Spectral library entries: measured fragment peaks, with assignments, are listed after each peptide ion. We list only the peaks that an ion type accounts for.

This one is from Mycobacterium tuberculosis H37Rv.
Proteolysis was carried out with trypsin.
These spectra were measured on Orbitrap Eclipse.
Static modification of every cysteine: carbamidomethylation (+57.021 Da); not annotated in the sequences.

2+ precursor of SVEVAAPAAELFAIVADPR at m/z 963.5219
* 159.112 -> 12 <a2>
* 175.119 -> 6 <y1>
* 187.108 -> 10 <b2>
* 201.123 -> 2 <internal VE-CO>
* 229.119 -> 4 <internal VE>
* 240.134 -> 6 <internal AAP>
* 255.145 -> 3 <y2-NH3>
* 272.172 -> 100 <y2>
* 282.145 -> 3 <internal EVA-H2O>
* 298.140 -> 3 <b3-H2O>
* 300.156 -> 3 <internal EVA>
* 311.172 -> 3 <internal AAPA>
* 316.151 -> 15 <b3>
* 369.177 -> 8 <internal PAAE>
* 371.193 -> 2 <internal EVAA>
* 397.209 -> 3 <b4-H2O>
* 415.219 -> 5 <b4>
* 458.229 -> 3 <y4>
* 468.247 -> 6 <b5-H2O>
* 482.261 -> 2 <internal PAAEL>
* 486.256 -> 4 <b5>
* 557.300 -> 2 <b6>
* 629.329 -> 2 <internal PAAELF>
* 741.427 -> 2 <y7>
* 888.499 -> 3 <y8>
* 1201.662 -> 2 <y11>
* 1272.703 -> 2 <y12>
* 1369.748 -> 19 <b14>
* 1370.751 -> 23 <b14 iso1>
* 1440.785 -> 3 <y14>
* 1441.791 -> 4 <y14 iso1>
Estimated confidence: high